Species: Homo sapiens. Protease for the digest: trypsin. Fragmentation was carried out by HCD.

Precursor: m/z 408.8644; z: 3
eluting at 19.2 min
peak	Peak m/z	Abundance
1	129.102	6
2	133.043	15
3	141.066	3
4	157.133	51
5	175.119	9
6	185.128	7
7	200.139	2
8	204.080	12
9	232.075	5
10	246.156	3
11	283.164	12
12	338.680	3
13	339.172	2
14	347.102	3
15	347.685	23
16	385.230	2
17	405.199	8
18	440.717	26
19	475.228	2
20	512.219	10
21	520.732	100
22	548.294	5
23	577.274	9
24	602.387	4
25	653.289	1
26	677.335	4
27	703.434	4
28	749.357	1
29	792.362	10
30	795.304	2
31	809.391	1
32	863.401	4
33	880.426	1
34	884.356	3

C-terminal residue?
Arginine, written R.

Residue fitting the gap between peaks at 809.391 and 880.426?
The spacing of 71.035 matches alanine (A), whose residue mass is 71.037.

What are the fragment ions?
175.119 (y(1) +R) | 246.156 (y(2) +A) | 283.164 (y(4)++ +YR) | 347.685 (y(5)++ +E) | 809.391 (y(6) +D) | 405.199 (y(6)++) | 880.426 (y(7) +A) | 440.717 (y(7)++) | 520.732 (y(8)++ +C[+57.0215]) | 577.274 (y(9)++ +L) | 185.128 (b(2) +AL) | 385.230 (y(3)-NH3) | 548.294 (y(4)-NH3) | 677.335 (y(5)-NH3) | 338.680 (y(5)-H2O++) | 339.172 (y(5)-NH3++) | 792.362 (y(6)-NH3) | 863.401 (y(7)-NH3) | 512.219 (y(8)-NH3++) | 157.133 (a(2)) | 204.080 (C[+57.0215]A-CO internal) | 232.075 (C[+57.0215]A internal) | 347.102 (C[+57.0215]AD internal) | 133.043 (imm C(cam))

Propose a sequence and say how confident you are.
ALC[+57.0215]ADEYRAR
Estimated probability: 99%
Other candidates: nothing close

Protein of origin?
Insulin receptor substrate 4 (IRS4, O14654), residues 330 to 339.

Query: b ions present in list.
b2.

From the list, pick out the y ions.
y1, y2, y4, y5, y6, y7, y8 and y9.